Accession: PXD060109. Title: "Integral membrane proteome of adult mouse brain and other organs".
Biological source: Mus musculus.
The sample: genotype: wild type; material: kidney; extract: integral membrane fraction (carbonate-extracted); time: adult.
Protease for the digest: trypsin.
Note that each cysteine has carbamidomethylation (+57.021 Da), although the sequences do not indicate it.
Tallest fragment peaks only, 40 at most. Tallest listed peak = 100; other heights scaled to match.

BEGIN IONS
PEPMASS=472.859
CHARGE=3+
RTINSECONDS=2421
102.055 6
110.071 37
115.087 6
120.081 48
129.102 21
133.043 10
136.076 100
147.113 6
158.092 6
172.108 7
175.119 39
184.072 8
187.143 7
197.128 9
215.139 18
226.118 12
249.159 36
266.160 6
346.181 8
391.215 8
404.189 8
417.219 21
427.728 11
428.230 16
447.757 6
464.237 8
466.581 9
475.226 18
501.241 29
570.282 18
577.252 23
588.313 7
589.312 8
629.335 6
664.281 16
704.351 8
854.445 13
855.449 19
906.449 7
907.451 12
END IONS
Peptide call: ACSTGEFSCANGR (90%)
Modified residues: only the fixed ones; Calculated mass: 1415.5558 Da; Intensity explained: 27%; Cleavages seen: 5 of 12; Protein's organism: Mus musculus; Neutral mass: 1415.555 Da
Fragment annotation: y1+ (175.119), y3+ (346.181), y4+ (417.219), y5+ (577.252), y6+ (664.281), y1-NH3+ (158.092), immonium E (102.055), immonium F (120.081), immonium C(cam) (133.043)